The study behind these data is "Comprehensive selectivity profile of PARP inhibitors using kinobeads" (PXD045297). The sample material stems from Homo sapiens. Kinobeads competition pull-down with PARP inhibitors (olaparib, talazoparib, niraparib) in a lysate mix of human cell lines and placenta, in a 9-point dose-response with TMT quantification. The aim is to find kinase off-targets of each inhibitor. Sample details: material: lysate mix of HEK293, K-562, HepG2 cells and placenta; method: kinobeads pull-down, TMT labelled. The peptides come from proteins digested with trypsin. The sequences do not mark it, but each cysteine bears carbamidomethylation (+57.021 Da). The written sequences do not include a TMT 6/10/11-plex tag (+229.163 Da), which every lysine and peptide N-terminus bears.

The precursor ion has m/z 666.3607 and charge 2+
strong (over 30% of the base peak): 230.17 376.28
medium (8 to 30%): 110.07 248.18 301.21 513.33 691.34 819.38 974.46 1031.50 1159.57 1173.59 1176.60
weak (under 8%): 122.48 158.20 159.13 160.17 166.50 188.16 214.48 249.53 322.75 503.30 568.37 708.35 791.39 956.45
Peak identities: y1 +K = 376.28; y2 +H = 513.33; y6 = 1031.50; b1 +A = 301.21; b4 +TEC = 691.34; b5 +Q = 819.38; b6 +H = 956.45; a3 = 503.30; a5 = 791.39; Imm-H = 110.07; intact tag = 230.17
Call: ATECQHK
Certainty: 0.95
PTMs: only the fixed ones
Elemental formula: C50[13C]8H96N14[15N]2O17S
Monoisotopic mass: 1330.7069 Da
Error: -0.1 ppm
Intensity explained: 63%
Bonds covered: 4 of 6
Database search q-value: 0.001
From protein: Citron Rho-interacting kinase (CIT, O14578)
Protein's organism: Homo sapiens